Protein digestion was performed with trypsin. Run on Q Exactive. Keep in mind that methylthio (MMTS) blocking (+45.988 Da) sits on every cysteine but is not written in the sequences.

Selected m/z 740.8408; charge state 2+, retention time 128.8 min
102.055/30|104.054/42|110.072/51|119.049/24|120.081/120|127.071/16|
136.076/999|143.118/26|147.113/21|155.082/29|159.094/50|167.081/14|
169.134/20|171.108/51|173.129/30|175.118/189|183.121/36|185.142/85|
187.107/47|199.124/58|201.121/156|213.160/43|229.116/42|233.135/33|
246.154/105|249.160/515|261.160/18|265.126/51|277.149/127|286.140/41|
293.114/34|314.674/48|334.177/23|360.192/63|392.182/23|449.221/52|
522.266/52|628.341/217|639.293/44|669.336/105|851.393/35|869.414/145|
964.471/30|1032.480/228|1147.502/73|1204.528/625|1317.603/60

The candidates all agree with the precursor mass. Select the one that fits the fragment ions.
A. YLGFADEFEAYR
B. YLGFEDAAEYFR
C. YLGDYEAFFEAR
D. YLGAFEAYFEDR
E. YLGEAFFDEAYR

Answer: C (YLGDYEAFFEAR). For the b and y ions, the match counts are 6 for A, 6 for B, 11 for C, 6 for D and 6 for E.

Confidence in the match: 0.99
Marked peaks:
imm E: 102.055
imm F: 120.081
imm Y: 136.076
y1: 175.118
y2: 246.154
a2: 249.160
b2: 277.149
LGD internal: 286.140
YE internal: 293.114
b3: 334.177
y4: 522.266
y5: 669.336
y7-H2O: 851.393
y7: 869.414
y8: 1032.480
y9: 1147.502
y10: 1204.528
y11: 1317.603